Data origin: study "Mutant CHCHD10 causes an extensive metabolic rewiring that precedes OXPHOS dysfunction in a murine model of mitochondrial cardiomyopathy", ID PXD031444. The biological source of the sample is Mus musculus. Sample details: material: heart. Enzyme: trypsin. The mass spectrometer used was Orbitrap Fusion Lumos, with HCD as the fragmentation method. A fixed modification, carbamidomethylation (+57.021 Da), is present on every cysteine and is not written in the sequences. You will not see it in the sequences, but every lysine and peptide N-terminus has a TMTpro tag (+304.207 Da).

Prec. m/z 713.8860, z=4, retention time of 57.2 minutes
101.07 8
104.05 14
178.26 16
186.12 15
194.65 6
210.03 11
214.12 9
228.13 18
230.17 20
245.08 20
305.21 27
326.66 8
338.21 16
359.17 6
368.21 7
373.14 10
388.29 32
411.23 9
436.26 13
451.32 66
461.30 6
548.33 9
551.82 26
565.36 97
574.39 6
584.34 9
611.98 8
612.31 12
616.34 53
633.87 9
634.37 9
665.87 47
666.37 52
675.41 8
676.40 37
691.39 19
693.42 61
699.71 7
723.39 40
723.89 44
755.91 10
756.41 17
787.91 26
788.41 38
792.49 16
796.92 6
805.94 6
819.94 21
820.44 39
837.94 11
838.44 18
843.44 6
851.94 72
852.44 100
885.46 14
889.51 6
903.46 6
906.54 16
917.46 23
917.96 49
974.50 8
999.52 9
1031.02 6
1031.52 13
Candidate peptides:
  MSM[Oxidation]KEVDEQMLNVQNK | 90%
  M[Oxidation]SMKEVDEQMLNVQNK | 10%
Positional isomers that this scan does not fully resolve.
Modifications: oxidation on M3
Molecular formula: C102[13C]21H209N25[15N]6O38S3
Calculated monoisotopic mass: 2851.5064 Da
Precursor error: +3.0 ppm
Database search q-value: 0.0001
Peak identities (top candidate):
101.07 8 imm Q
104.05 14 imm M
178.26 16 unassigned
186.12 15 int. NV-CO
194.65 6 unassigned
210.03 11 unassigned
214.12 9 int. NV
228.13 18 int. LN
230.17 20 unassigned
245.08 20 int. DE
305.21 27 intact tag
326.66 8 unassigned
338.21 16 unassigned
359.17 6 int. MLN
368.21 7 unassigned
373.14 10 int. DEQ
388.29 32 unassigned
411.23 9 unassigned
436.26 13 b1
451.32 66 y1
461.30 6 unassigned
548.33 9 y2-NH3
551.82 26 b4++
565.36 97 y2
574.39 6 unassigned
584.34 9 unassigned
611.98 8 unassigned
612.31 12 unassigned
616.34 53 b5++
633.87 9 unassigned
634.37 9 unassigned
665.87 47 b6++
666.37 52 b6++ isotope
675.41 8 y3-H2O
676.40 37 y3-NH3
691.39 19 unassigned
693.42 61 y3
699.71 7 unassigned
723.39 40 b7++
723.89 44 b7++ isotope
755.91 10 unassigned
756.41 17 unassigned
787.91 26 b8++
788.41 38 b8++ isotope
792.49 16 y4
796.92 6 unassigned
805.94 6 unassigned
819.94 21 unassigned
820.44 39 unassigned
837.94 11 unassigned
838.44 18 unassigned
843.44 6 unassigned
851.94 72 b9++
852.44 100 b9++ isotope
885.46 14 unassigned
889.51 6 y5-NH3
903.46 6 unassigned
906.54 16 y5
917.46 23 b10++
917.96 49 b10++ isotope
974.50 8 unassigned
999.52 9 unassigned
1031.02 6 b12++
1031.52 13 b12++ isotope